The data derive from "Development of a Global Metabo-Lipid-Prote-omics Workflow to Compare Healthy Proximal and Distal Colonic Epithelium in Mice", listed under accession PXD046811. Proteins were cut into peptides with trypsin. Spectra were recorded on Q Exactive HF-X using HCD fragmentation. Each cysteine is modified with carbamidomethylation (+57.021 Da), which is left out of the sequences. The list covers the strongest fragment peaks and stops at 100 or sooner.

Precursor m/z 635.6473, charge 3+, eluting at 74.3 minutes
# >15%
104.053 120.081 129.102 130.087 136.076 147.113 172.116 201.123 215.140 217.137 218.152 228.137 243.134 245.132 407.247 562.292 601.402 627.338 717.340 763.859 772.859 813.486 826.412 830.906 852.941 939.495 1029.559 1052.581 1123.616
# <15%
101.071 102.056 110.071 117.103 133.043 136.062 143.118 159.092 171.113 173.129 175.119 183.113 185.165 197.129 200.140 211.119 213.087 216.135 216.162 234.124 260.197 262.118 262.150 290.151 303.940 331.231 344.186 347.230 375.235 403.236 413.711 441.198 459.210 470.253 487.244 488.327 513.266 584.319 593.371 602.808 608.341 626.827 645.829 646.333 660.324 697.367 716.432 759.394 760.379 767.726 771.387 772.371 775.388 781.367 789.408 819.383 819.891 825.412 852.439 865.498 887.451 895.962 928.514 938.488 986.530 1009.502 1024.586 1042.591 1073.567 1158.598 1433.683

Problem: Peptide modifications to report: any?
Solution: Nope.

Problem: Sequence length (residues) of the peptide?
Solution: Residue count: 16.

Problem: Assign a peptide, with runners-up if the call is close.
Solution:
1) MLVQNDMSSYKFNSLK (0.99)

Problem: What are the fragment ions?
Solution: 217.137 a2, 245.132 b2, 129.102 y1-H2O, 147.113 y1, 772.859 y13-NH3(2+), 830.906 y14(2+), 104.053 imm. M, 120.081 imm. F, 136.076 imm. Y, 717.340 y12(2+), 130.087 y1-NH3, 772.371 y13-H2O(2+), 1073.567 y9, 781.367 y13(2+), 101.071 imm. Q, 260.197 y2, 608.341 y5, 887.451 y15(2+), 986.530 y8, 347.230 y3, 660.324 y11(2+), 602.808 y10(2+), 1433.683 y12

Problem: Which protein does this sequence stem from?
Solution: Acyl-coenzyme A synthetase ACSM3, mitochondrial (Acsm3, Q3UNX5), residues 326 to 341.